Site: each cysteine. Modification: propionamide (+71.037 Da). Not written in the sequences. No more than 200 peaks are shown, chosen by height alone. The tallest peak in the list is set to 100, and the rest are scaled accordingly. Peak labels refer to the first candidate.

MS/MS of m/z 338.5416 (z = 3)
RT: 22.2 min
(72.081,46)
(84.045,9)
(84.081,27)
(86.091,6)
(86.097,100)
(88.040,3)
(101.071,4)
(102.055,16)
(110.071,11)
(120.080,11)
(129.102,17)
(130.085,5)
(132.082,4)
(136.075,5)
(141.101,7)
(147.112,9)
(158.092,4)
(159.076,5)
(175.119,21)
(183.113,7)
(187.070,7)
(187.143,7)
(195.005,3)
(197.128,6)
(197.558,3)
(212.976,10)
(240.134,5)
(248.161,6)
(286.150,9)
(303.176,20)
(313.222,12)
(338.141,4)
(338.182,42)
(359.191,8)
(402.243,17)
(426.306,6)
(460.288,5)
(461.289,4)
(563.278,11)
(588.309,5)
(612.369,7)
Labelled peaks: 175.119 [y1 +R] | 303.176 [y2 +Q] | 402.243 [y3 +V] | 588.309 [y5 +GE] | 313.222 [b3 +KAL] | 426.306 [b4 +L] | 612.369 [b6 +GE] | 158.092 [y1-NH3] | 286.150 [y2-NH3] | 183.113 [b2-NH3] | 159.076 [int GE-CO] | 187.070 [int GE] | 72.081 [immonium V] | 84.045 [immonium E-H2O] | 84.081 [immonium K-NH3] | 86.097 [immonium L/I] | 101.071 [immonium Q] | 102.055 [immonium E]
Top hit: KALLGEVQR
Assignment confidence: high, 99%
Mods: none | Elemental formula: C44H80N14O13 | Calculated monoisotopic mass: 1012.6029 Da | Explained intensity: 62% | Cleavages seen: 5 of 8 | Source protein: Periplakin (PPL, F1N2K8) | Measured neutral mass: 1012.603 Da | Order not fixed by the main ion series: K1-L3, G5-E6

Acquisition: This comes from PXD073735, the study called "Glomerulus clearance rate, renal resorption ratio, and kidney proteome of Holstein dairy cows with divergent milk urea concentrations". Sampled organism(s): Bos taurus. Sample conditions: strain: German Holstein; material: kidney cortex and medulla; medium: total mixed ration, 15% crude protein. Proteins were cut into peptides with trypsin. Instrument = Q Exactive HF.